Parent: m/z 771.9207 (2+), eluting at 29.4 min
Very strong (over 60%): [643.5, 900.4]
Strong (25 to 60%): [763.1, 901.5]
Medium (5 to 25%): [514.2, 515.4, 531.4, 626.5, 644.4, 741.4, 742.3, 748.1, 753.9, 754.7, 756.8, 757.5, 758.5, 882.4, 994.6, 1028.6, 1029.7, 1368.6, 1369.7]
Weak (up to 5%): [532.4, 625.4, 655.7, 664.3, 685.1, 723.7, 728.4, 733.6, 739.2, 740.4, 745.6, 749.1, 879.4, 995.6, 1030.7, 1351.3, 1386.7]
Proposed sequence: SKFESLADKLVQR with a sodium ion in place of a proton (+21.982 Da) (unlocalised)
Confidence in the match: high, 90%
Taxon: Trypanosoma brucei | Measured neutral mass: 1541.827 Da
Matched peaks: 900.4 b8, 643.5 y5, 763.1 parent-H2O++, 901.5 b8 isotope, 644.4 y5 isotope, 1368.6 b12, 1029.7 y9, 757.5 a7, 626.5 y5-NH3, 882.4 b8-H2O, 1369.7 b12 isotope, 741.4 y6-NH3, 514.2 b4, 1028.6 b9, 728.4 y12++, 625.4 y5-H2O, 1030.7 y9 isotope

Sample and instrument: The sample comes from Trypanosoma brucei. Experimental condition: material: cell lysate; treatment: affinity pull-down with TbUMSBP2 bait; extract: high-salt eluate, SDS-PAGE gel band, tryptic digest. Peptides were produced with trypsin as the protease. Acquisition details: instrument LTQ Orbitrap, fragmentation CID. Fragment masses are of low resolution, good to about 0.5 m/z.